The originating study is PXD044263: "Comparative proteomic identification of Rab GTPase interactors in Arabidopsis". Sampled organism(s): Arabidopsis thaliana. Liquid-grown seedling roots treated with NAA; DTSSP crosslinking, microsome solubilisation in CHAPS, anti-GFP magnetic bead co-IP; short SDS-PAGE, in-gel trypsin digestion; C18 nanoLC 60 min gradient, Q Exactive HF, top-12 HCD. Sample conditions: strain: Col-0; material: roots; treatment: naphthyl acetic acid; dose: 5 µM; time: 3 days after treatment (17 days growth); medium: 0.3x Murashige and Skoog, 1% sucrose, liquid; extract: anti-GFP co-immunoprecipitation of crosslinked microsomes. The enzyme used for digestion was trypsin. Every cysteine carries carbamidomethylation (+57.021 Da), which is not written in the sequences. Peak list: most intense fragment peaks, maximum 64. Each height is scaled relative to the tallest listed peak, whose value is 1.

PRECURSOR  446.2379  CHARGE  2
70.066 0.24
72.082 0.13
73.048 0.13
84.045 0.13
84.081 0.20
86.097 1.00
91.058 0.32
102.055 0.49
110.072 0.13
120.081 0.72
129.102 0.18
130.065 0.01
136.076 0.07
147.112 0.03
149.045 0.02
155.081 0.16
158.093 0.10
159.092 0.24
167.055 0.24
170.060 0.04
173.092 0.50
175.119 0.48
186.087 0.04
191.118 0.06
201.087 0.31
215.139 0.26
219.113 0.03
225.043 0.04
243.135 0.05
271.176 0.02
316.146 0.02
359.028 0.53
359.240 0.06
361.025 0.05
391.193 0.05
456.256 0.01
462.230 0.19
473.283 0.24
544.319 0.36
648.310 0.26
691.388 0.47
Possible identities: {"AEFANAIR": "99%"}
Elemental formula: C39H62N12O12
Theoretical neutral mass: 890.4610 Da
Error: +0.3 ppm
Explained intensity: 58%
Bonds covered: 5 of 7
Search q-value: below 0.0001
Measured neutral mass: 890.461 Da
Ions assigned: 84.045 imm. E-H2O, 86.097 imm. L/I, 102.055 imm. E, 120.081 imm. F, 158.093 y1-NH3, 173.092 a2, 175.119 y1, 186.087 int. AN, 191.118 int. FA-CO, 201.087 b2, 219.113 int. FA, 271.176 y2-NH3, 359.240 y3, 456.256 y4-NH3, 473.283 y4, 544.319 y5, 691.388 y6